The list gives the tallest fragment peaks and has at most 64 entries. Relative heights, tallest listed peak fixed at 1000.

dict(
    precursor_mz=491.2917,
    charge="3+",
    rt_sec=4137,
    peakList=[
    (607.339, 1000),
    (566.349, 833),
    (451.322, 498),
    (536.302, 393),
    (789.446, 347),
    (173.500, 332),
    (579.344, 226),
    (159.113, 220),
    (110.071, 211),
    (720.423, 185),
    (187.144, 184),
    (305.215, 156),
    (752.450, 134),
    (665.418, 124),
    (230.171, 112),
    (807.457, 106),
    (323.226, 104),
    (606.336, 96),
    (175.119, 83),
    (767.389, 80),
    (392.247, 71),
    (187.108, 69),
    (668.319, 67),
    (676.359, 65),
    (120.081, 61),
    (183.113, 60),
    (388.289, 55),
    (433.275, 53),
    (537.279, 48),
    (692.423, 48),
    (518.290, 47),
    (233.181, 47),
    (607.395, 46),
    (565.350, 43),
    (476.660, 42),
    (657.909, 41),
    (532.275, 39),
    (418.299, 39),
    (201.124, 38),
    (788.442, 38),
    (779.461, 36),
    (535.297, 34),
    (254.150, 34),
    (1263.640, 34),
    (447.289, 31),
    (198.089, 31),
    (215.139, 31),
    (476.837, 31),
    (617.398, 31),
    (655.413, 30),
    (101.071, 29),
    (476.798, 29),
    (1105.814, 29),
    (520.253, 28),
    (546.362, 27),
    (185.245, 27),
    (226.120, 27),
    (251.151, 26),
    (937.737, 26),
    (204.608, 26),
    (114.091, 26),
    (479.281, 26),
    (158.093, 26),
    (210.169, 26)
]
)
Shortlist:
1) [TMTpro]-SSGALSVDK[TMTpro]	very strong, 99%
Formula: C51[13C]14H112N12[15N]4O21 | Calculated monoisotopic mass: 1470.8539 Da | Mass error: -0.4 ppm | Intensity explained: 65% | Bond coverage: 8 of 8 | Order not shown by the fragments: none
Peak assignments: b(4) 607.339 | y(2) 566.349 | y(1) 451.322 | b(3) 536.302 | b(6)-18 789.446 | a(4) 579.344 | int. SV-28 159.113 | b(5) 720.423 | intact tag 305.215 | y(4) 752.450 | y(3) 665.418 | b(6) 807.457 | b(1) 392.247 | int. SV 187.108 | int. LS-18 183.113 | y(5)^2 433.275 | b(3)-18 518.290 | int. LS 201.124 | a(6) 779.461 | b(2) 479.281

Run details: The biological source of the sample is Mus musculus. Proteolytic enzyme: trypsin. These are HCD spectra acquired on Orbitrap Fusion.